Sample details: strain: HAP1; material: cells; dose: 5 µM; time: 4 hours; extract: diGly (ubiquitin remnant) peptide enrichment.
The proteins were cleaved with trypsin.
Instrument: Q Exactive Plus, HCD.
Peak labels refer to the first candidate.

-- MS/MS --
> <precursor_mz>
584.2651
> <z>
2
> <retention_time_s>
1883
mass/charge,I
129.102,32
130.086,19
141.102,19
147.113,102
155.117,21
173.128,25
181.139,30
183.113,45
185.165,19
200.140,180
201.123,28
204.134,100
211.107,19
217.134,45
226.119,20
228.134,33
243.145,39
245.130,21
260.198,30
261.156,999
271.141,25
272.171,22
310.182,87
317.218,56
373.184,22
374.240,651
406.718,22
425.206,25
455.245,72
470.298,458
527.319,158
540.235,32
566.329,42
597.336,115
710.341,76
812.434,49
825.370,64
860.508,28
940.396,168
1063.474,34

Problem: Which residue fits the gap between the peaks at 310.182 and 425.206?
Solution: The spacing comes out at 115.024. That corresponds to aspartate (D), residue mass 115.027.

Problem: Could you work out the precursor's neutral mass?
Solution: 1166.516 Da, calculated as (m/z − 1.00728) × 2.

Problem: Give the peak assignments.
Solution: 181.139 [y1 +R[Label:13C(6)]], 310.182 [y2 +E], 425.206 [y3 +D], 540.235 [y4 +D], 710.341 [y6 +GI], 825.370 [y7 +D], 940.396 [y8 +D], 228.134 [b2 +NL], 211.107 [b2-NH3], 200.140 [a2]

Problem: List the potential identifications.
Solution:
#1 NLDDGIDDER[Label:13C(6)] (99%)

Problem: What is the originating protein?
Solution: Polyadenylate-binding protein 1 (PABPC1, P11940), residues 300 to 309 (shared; other genes: 1).

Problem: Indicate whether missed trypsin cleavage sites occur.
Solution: Missed cleavages: none.

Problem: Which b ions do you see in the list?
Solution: b2.